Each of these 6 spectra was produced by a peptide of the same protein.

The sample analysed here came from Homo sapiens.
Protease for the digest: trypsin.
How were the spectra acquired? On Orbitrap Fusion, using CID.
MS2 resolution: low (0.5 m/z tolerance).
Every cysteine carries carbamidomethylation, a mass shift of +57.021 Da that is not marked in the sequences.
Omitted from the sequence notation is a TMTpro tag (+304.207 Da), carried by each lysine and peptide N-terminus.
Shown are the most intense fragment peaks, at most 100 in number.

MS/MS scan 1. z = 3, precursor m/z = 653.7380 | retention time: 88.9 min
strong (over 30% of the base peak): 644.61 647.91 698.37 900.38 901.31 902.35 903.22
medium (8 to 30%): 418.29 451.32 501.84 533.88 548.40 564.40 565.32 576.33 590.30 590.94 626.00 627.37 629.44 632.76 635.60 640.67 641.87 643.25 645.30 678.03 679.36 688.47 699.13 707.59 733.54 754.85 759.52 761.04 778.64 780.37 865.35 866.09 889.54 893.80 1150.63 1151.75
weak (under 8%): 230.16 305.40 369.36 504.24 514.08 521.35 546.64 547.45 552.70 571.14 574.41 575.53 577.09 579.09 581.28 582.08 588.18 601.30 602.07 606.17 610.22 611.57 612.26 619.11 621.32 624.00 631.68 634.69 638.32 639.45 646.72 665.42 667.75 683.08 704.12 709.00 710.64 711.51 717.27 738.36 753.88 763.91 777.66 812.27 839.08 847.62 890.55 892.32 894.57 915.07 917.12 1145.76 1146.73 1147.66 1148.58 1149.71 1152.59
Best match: KNQSITDLK, secure, 99%
Assignments:
y1 451.32
b4++ 533.88
y2 564.40
y2 M+1 565.32
b5++ 590.30
parent-H2O+++ 647.91
y3 679.36
b7++ 698.37
b8++ 754.85
y4 780.37

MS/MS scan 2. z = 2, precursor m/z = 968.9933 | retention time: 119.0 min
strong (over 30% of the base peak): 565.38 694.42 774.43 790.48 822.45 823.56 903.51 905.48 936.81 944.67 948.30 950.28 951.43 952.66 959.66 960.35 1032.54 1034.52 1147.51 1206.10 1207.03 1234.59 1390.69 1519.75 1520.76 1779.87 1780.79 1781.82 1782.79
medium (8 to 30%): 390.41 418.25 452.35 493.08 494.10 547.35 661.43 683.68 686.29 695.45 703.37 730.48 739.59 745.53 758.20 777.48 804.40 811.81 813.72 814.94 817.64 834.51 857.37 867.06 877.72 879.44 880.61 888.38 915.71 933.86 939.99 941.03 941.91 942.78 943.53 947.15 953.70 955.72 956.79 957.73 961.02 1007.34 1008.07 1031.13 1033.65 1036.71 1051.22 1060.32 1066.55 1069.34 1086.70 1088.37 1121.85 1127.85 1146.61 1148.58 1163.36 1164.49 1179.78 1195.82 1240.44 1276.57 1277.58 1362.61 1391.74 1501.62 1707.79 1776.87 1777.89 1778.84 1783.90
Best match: LENELEMAQQSAGGR, secure, 99%
Assignments:
a1 390.41
b1 418.25
b2 547.35
b3 661.43
y7 703.37
y8 774.43
b4 790.48
b5 903.51
y9 905.48
parent-H2O++ 960.35
b6 1032.54
b6 M+1 1033.65
y10 1034.52
b7-NH3 1146.61
y11 1147.51
y11 M+1 1148.58
b8 1234.59
y12 1276.57
y12 M+1 1277.58
b9 1362.61
y13 1390.69
y13 M+1 1391.74
y14 1519.75
y14 M+1 1520.76

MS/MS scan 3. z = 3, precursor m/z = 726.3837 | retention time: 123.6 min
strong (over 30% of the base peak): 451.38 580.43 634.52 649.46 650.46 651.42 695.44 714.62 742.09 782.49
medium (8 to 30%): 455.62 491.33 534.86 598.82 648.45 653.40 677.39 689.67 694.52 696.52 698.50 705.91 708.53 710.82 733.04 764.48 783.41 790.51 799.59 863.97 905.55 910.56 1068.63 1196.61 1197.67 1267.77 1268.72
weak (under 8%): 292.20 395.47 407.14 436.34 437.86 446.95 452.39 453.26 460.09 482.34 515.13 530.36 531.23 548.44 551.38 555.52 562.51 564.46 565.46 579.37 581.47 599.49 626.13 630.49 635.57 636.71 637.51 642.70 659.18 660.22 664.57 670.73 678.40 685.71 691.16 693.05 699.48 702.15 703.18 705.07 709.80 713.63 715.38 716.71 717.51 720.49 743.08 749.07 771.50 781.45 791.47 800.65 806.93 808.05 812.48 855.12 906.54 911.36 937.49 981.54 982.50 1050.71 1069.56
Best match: MQLLDYQAQSDEK, secure, 99%
Assignments:
b1 436.34
y1 451.38
y1 M+1 452.39
y6++ 491.33
b6++ 534.86
y7++ 555.52
b2 564.46
y2 580.43
y2 M+1 581.47
b7++ 598.82
b8++ 634.52
a3 649.46
b3 or y3-H2O 677.39
b9-H2O++ 689.67
y9++ 694.52
y3 695.44
y3 M+1 696.52
b9++ 698.50
b10-H2O++ 733.04
b10++ 742.09
y4-H2O 764.48
y4 782.49
y4 M+1 783.41
b4 790.51
b4 M+1 791.47
b11++ 799.59
b12++ 863.97
b5 905.55
b5 M+1 906.54
y5 910.56
y6 981.54
y6 M+1 982.50
b6 1068.63
b6 M+1 1069.56
b7 1196.61
b7 M+1 1197.67
b8 1267.77
b8 M+1 1268.72

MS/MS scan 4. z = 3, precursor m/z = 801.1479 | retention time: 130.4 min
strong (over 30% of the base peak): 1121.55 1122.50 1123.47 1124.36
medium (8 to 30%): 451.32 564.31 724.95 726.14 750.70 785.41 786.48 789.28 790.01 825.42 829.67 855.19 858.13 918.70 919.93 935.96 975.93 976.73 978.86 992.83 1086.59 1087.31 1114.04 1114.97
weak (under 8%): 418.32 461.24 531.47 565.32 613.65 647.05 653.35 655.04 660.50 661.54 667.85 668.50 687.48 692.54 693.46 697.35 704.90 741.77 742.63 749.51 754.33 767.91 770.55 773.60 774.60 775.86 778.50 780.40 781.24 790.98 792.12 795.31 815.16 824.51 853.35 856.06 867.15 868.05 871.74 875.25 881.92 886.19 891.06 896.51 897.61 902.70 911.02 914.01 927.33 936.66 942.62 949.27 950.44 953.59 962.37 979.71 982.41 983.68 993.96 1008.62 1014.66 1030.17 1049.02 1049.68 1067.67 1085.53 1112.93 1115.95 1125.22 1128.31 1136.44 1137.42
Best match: ILELEKNEMELK, secure, 99%
Assignments:
b1 418.32
y1 451.32
b2 531.47
y2 564.31
y2 M+1 565.32
b3 660.50
b3 M+1 661.54
y3 693.46
b7++ 724.95
y7++ 750.70
b4 773.60
b8++ 789.28
y4 824.51
b9++ 855.19
b5 902.70
b10++ 919.93
y10++ 935.96
y5 953.59
b11++ 975.93
y11++ 992.83
y6 1067.67

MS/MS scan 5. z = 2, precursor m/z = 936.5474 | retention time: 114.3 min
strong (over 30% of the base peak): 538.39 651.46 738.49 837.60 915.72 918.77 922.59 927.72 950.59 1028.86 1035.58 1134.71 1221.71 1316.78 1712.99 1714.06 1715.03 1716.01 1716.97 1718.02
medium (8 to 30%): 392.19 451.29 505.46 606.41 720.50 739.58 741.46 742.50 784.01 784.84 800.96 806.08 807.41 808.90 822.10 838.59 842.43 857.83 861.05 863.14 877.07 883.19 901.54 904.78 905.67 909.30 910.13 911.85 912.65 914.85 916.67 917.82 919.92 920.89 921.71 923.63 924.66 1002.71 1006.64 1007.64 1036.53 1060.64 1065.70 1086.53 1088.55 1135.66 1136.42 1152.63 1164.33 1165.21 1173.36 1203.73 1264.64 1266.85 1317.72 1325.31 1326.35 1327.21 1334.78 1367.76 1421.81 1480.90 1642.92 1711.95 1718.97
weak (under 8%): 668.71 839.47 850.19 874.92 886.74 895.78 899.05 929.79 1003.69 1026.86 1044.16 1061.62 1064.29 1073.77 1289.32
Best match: SITNSDIVSISK, secure, 99%
Assignments:
b1 392.19
y1 451.29
b2 505.46
y2 538.39
b3 606.41
y3 651.46
b4 720.50
y4 738.49
y4 M+1 739.58
b5 807.41
y5 837.60
y5 M+1 838.59
b6 922.59
b6 M+1 923.63
parent-H2O++ 927.72
y6 950.59
a7 1007.64
b7 1035.58
b7 M+1 1036.53
y7 1065.70
b8 1134.71
y8 1152.63
b9-H2O 1203.73
b9 1221.71
y9 1266.85
b10-H2O 1316.78
b10 1334.78
y10 1367.76
b11 1421.81
y11 1480.90

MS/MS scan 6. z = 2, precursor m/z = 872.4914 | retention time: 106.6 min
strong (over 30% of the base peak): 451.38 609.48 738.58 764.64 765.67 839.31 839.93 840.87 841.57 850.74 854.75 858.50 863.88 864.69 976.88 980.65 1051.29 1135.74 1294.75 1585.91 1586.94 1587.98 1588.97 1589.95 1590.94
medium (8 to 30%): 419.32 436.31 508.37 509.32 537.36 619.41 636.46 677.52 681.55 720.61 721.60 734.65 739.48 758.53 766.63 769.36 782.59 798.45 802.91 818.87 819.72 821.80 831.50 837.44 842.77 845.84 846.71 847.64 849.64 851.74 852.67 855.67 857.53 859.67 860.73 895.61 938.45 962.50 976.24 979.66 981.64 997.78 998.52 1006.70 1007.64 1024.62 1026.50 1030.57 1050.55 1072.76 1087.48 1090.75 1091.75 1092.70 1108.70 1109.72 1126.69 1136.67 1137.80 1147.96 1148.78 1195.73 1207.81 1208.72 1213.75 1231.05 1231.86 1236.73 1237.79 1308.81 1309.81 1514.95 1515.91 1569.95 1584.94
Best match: MTVQLEETGK, secure, 99%
Assignments:
b1 436.31
y1 451.38
y2 508.37
b2 537.36
y3 609.48
b3 636.46
y4 738.58
y4 M+1 739.48
b4 764.64
b4 M+1 765.67
a5 or y5-H2O 849.64
parent-H2O++ 863.88
y6 980.65
y6 M+1 981.64
b6 1006.70
y7-H2O 1090.75
y7 1108.70
y7 M+1 1109.72
b7 1135.74
b7 M+1 1136.67
y8 1207.81
y8 M+1 1208.72
b8 1236.73
b8 M+1 1237.79
y9 1308.81

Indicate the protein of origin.
Centrosomal protein of 290 kDa (CEP290, O15078).